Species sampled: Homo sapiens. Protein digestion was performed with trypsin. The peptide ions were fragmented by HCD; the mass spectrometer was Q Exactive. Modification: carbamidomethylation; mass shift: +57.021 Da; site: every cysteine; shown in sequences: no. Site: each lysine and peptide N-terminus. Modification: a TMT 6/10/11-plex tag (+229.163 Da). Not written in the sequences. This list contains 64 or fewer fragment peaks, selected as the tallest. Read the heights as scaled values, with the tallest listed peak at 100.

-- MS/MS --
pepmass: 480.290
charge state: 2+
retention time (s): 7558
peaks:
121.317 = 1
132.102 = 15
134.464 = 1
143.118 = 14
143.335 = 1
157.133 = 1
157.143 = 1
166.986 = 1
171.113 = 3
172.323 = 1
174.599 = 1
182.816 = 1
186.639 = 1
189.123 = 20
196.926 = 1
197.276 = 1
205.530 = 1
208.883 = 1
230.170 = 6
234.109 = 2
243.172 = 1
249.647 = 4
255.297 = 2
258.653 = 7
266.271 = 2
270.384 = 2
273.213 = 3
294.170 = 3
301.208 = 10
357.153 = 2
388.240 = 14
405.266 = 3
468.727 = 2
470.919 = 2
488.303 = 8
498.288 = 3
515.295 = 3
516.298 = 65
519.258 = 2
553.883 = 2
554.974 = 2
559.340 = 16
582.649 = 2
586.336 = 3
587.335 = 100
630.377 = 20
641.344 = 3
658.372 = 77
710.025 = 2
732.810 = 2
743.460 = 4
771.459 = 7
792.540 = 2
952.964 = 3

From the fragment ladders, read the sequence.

The neutral mass calculated from the precursor m/z 480.290 and charge 2+ is 958.565 Da.

We read the b series from the N-terminus, starting from a proton (1.007):
b1 301.208: +300.201 = A with the terminal +229.16
b2 388.240: +87.032 = S
b3 516.298: +128.058 = Q
b4 587.335: +71.037 = A
b5 658.372: +71.037 = A
b6 771.459: +113.087 = L/I
Subtract the last b ion from the whole peptide (MH+, less water): 170.10 = a gap that fits A + V, or G + L/I (order open)

Together the steps give ASQAAL{170.10}, with each open stretch written as its mass. Leu and Ile weigh the same, so both are written L.

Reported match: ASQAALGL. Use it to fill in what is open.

170.10 = GL (calculated 170.106)
The peptide's calculated mass is 958.565 Da.

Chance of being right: 0.99
Peak annotations:
ion	m/z
y1	132.102
y2-H2O	171.113
y2	189.123
intact tag	230.170
a1	273.213
b1	301.208
b2	388.240
a3	488.303
b3-H2O	498.288
b3	516.298
a4	559.340
b4	587.335
a5	630.377
b5-NH3	641.344
b5	658.372
a6	743.460
b6	771.459